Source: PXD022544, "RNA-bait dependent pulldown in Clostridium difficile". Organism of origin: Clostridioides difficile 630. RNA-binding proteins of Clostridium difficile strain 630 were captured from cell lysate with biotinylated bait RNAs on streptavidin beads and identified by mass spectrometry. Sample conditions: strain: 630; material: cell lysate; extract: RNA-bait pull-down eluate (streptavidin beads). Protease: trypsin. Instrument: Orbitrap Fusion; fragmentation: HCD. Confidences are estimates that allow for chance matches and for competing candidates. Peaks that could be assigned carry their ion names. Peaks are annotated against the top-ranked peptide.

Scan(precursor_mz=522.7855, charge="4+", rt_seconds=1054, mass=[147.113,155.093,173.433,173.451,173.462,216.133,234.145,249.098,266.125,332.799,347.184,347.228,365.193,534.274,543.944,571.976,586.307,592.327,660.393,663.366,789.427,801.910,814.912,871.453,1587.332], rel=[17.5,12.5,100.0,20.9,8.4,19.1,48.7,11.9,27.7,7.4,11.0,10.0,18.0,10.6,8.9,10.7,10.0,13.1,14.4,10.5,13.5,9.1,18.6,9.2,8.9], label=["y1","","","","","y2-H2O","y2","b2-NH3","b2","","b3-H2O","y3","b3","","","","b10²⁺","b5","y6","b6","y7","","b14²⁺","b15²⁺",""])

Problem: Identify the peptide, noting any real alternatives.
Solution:
1. HQVLNAKQHDKEAEIISK (prob. 99%)

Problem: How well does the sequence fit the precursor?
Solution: We calculate m/z 522.7854, so the error is +0.3 ppm.

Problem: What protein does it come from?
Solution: Protein translocase subunit SecA 2 (secA2, Q183M9), residues 455 to 472.

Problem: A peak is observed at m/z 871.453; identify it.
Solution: Identity of m/z 871.453: b15²⁺ - the first 15 residues (HQVLNAKQHDKEAEI), charge 2+.